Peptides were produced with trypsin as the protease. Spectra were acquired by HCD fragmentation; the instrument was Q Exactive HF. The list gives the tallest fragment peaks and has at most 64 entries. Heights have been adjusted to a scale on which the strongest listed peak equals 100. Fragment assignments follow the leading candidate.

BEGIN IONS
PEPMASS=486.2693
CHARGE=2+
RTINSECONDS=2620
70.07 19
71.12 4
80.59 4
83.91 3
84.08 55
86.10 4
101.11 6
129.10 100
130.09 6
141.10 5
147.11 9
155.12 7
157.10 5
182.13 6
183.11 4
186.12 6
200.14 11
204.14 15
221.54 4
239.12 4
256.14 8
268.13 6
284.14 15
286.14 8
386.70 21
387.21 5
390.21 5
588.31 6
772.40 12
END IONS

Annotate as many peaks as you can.
129.10 (y1-H2O) | 84.08 (imm(K-NH3)) | 386.70 (y7²⁺) | 70.07 (imm(P)) | 204.14 (y2) | 772.40 (y7) | 200.14 (b2) | 147.11 (y1) | 286.14 (y5-NH3²⁺) | 101.11 (a1) | 130.09 (y1-NH3) | 186.12 (y2-H2O) | 588.31 (y5) | 182.13 (b2-H2O) | 390.21 (y3) | 183.11 (b2-NH3)

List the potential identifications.
KAPSTPWGK
Confidence: almost certain, 99%